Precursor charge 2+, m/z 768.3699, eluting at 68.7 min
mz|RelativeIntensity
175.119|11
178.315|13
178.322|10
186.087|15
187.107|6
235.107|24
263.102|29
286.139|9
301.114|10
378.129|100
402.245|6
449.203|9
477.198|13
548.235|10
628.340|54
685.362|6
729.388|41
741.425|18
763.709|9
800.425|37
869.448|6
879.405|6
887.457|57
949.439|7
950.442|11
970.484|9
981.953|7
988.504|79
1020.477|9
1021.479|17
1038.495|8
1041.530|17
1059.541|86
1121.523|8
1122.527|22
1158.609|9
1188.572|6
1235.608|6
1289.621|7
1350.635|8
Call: DFDVATSATPEQVR
Estimated confidence: 0.99
Molecular formula: C65H102N18O25
Theoretical neutral mass: 1534.7264 Da
Share of listed intensity explained: 73%
Bonds covered: 10 of 13
Measured neutral mass: 1534.725 Da
Residues whose order the peaks leave open: D1-F2, P10-E11, Q12-V13
Fragment annotation: 175.119 (y1); 235.107 (a2); 263.102 (b2); 286.139 (int DVA); 378.129 (b3); 402.245 (y3); 449.203 (a4); 477.198 (b4); 548.235 (b5); 628.340 (y5); 729.388 (y6); 800.425 (y7); 869.448 (y8-H2O); 887.457 (y8); 988.504 (y9); 1041.530 (y10-H2O); 1059.541 (y10); 1158.609 (y11)

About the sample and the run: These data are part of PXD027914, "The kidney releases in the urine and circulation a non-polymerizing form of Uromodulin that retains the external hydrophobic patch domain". Sample details: organism: Homo sapiens; method: Orbitrap Fusion Lumos, trypsin digest, EThcD. Digestion of the proteins employed trypsin. Fragmentation technique: HCD.